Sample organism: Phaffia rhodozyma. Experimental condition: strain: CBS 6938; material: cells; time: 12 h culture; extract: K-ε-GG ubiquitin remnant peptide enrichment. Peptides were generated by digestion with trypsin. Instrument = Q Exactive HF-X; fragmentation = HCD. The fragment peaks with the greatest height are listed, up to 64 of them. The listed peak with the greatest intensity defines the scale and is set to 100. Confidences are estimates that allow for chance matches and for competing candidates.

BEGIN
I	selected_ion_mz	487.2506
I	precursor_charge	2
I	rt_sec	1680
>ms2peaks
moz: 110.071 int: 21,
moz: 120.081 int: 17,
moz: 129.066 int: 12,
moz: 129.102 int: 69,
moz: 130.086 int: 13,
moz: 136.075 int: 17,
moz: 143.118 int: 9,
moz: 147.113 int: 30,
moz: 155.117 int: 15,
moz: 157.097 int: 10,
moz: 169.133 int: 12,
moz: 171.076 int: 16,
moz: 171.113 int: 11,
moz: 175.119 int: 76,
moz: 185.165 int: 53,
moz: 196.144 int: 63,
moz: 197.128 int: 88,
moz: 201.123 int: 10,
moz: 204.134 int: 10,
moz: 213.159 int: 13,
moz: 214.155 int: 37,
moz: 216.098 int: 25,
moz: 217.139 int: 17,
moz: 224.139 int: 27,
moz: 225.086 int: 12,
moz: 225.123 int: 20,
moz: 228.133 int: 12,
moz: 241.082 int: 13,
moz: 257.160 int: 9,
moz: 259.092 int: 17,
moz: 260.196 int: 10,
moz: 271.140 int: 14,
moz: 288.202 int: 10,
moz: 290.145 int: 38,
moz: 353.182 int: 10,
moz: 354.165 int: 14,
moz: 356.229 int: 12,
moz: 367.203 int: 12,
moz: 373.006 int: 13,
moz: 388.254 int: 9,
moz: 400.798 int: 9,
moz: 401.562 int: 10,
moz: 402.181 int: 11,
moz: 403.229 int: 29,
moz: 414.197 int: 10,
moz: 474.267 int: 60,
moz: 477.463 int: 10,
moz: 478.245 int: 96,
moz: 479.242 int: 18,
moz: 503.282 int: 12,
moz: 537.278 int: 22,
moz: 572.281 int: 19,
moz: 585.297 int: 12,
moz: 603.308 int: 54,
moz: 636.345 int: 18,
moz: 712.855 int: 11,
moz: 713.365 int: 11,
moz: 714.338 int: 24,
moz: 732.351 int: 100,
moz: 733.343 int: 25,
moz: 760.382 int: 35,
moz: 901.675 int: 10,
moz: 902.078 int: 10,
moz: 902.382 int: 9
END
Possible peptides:
1. QIEEAIDR	99%
Modifications: none; Molecular formula: C40H68N12O16; Calculated monoisotopic mass: 972.4876 Da; Precursor error: -1.0 ppm; Intensity explained: 39%; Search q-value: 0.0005; Taxon: Phaffia rhodozyma; Measured neutral mass: 972.487 Da; Order taken from the database: Q1-I2
Peaks accounted for: 175.119 is y1, 214.155 is a2, 224.139 is b2-18, 225.123 is b2-17, 290.145 is y2, 353.182 is b3-18, 354.165 is b3-17, 403.229 is y3, 474.267 is y4, 478.245 is precursor-18^2, 585.297 is y5-18, 603.308 is y5, 714.338 is y6-18, 732.351 is y6